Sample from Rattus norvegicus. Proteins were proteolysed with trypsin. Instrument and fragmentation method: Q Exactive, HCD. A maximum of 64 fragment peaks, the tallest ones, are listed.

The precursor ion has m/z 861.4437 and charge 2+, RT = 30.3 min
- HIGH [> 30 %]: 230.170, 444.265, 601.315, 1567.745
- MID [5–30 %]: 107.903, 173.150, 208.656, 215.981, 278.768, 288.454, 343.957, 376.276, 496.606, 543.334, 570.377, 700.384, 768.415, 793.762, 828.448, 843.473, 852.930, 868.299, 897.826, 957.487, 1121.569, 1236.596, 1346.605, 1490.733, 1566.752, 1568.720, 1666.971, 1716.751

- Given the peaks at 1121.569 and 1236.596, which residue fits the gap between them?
  The gap equals 115.027 and corresponds to aspartate (D), which has a residue mass of 115.027.

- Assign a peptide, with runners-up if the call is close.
  [+229.1629]-QQDVQEEMEK[+229.1629] (99%)

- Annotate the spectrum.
  230.170 intact tag, 601.315 b3, 376.276 y1, 700.384 b4, 1121.569 y7, 1236.596 y8, 828.448 b5, 852.930 precursor-NH3++, 1346.605 b9, 957.487 b6

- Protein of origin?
  Tetratricopeptide repeat protein 5 (Ttc5, Q5BK48), residues 43 to 52.

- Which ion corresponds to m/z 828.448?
  Identity of m/z 828.448: b5 - the first 5 residues (QQDVQ), charge 1+.